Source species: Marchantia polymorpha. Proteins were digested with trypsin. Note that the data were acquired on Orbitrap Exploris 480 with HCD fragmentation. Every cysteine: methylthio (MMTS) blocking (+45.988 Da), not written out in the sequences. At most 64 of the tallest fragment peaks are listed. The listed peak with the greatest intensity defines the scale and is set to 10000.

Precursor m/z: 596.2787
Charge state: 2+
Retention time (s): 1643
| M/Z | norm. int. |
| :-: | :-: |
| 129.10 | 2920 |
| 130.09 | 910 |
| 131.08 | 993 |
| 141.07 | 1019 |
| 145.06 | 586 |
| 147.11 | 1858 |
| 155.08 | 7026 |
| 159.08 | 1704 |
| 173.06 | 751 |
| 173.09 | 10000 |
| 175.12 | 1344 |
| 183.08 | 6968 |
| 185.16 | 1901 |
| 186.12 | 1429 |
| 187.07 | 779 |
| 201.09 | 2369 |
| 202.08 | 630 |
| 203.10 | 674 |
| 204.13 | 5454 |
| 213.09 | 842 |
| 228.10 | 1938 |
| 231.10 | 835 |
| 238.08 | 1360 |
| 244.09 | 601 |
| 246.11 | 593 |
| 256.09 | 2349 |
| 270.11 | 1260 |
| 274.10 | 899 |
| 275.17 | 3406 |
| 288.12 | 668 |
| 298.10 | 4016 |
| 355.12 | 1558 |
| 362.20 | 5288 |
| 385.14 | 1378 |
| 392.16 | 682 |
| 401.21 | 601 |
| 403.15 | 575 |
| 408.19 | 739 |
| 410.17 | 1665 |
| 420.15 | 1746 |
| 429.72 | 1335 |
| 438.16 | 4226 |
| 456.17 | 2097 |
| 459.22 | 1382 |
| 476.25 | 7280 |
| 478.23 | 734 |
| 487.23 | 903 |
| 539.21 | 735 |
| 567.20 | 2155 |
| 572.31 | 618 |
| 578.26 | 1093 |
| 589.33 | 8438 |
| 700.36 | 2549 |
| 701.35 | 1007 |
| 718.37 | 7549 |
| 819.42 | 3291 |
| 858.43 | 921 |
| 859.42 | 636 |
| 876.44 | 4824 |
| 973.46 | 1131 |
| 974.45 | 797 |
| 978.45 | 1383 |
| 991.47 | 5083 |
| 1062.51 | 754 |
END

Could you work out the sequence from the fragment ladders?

Precursor m/z = 596.2787, charge = 2+, neutral mass = 1190.543 Da.

Reading from the C-terminal end, the y series starts at water plus a proton (19.018):
y1 147.11: +128.09 = K
y2 204.13: +57.02 = G
y3 275.17: +71.04 = A
y4 362.20: +87.03 = S
y5 476.25: +114.05 = N
y6 589.33: +113.08 = L/I
y7 718.37: +129.04 = E
y8 819.42: +101.05 = T
y9 876.44: +57.02 = G
y10 991.47: +115.03 = D
y11 1062.51: +71.04 = A
Interval from the last y ion to the full peptide (MH+): 129.04 = E

The peptide in the match is EADGTELNSAGK, at 1190.542 Da by calculation. Telling L from I takes more than these masses.

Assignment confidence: almost certain, 99%
Peaks accounted for: a2 173.09, y6 589.33, y7 718.37, y5 476.25, b2-H2O 183.08, y2 204.13, y4 362.20, y10 991.47, y9 876.44, b3-H2O 298.10, y3 275.17, y8 819.42, y1-H2O 129.10, y7-H2O 700.36, b2 201.09, internal-DGT-H2O 256.09, b5-H2O 456.17, y1 147.11, internal-GT 159.08, b4-H2O 355.12, y2-H2O 186.12, y5-NH3 459.22, y9-H2O^2 429.72, y10-H2O 973.46, internal-GT-H2O 141.07, y7-NH3 701.35, internal-GT-CO 131.08, y9-H2O 858.43, y1-NH3 130.09, y10-H2O^2 487.23, internal-DGT 274.10, internal-TE-H2O 213.09, internal-TE 231.10, y10-NH3 974.45, internal-AD 187.07, y11 1062.51, internal-DG 173.06, internal-TE-CO 203.10, a3 288.12, y9-NH3 859.42, internal-NS 202.08, y6-NH3 572.31, y8-H2O^2 401.21, internal-ADG 244.09, internal-DG-CO 145.06, internal-DGTE 403.15